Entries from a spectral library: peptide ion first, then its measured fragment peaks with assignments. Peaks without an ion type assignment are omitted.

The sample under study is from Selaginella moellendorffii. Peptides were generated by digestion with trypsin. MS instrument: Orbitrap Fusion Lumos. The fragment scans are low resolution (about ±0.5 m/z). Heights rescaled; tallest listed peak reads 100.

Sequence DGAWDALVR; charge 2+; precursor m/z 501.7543
m=244.28 i=36 "b(3)"
m=274.33 i=31 "y(2)"
m=387.36 i=18 "y(3)"
m=430.26 i=50 "b(4)"
m=458.35 i=42 "y(4)"
m=527.35 i=18 "b(5)-H2O"
m=545.14 i=23 "b(5)"
m=573.41 i=99 "y(5)"
m=574.50 i=19 "y(5) M+1"
m=616.30 i=36 "b(6)"
m=729.53 i=26 "b(7)"
m=759.64 i=100 "y(6)"
m=760.67 i=55 "y(6) M+1"
m=828.64 i=44 "b(8)"
m=830.71 i=13 "y(7)"
Certainty: secure

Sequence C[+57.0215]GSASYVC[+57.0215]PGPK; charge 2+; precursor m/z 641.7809
m=398.33 i=29 "y(4)"
m=558.46 i=31 "y(5)"
m=608.39 i=24 "b(6)-H2O"
m=626.43 i=22 "b(6)"
m=632.70 i=100 "parent-H2O++"
m=657.55 i=36 "y(6)"
m=820.62 i=19 "y(7)"
m=907.71 i=31 "y(8)"
m=1065.75 i=19 "y(10)"
Certainty: secure

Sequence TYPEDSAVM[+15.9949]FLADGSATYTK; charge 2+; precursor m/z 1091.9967
m=727.56 i=6 "y(7)"
m=728.51 i=3 "y(7) M+1"
m=746.53 i=2 "b(7)-H2O"
m=842.60 i=7 "y(8)"
m=843.57 i=2 "y(8) M+1"
m=845.61 i=2 "b(8)-H2O"
m=863.63 i=2 "b(8)"
m=913.65 i=12 "y(9)"
m=914.71 i=5 "y(9) M+1"
m=951.33 i=11 "y(18)-H2O++"
m=960.39 i=100 "y(18)++"
m=1026.72 i=5 "y(10)"
m=1027.73 i=3 "y(10) M+1"
m=1173.80 i=7 "y(11)"
m=1174.79 i=4 "y(11) M+1"
m=1252.79 i=3 "b(11)-H2O"
m=1253.97 i=2 "b(11)-H2O M+1"
m=1270.82 i=3 "b(11)"
m=1320.89 i=11 "y(12)"
m=1321.84 i=7 "y(12) M+1"
m=1323.88 i=3 "b(12)-H2O"
m=1419.95 i=5 "y(13)"
m=1421.00 i=4 "y(13) M+1"
m=1456.87 i=3 "b(13)"
m=1491.02 i=2 "y(14)"
m=1492.01 i=2 "y(14) M+1"
m=1578.05 i=3 "y(15)"
m=1579.00 i=2 "y(15) M+1"
Certainty: secure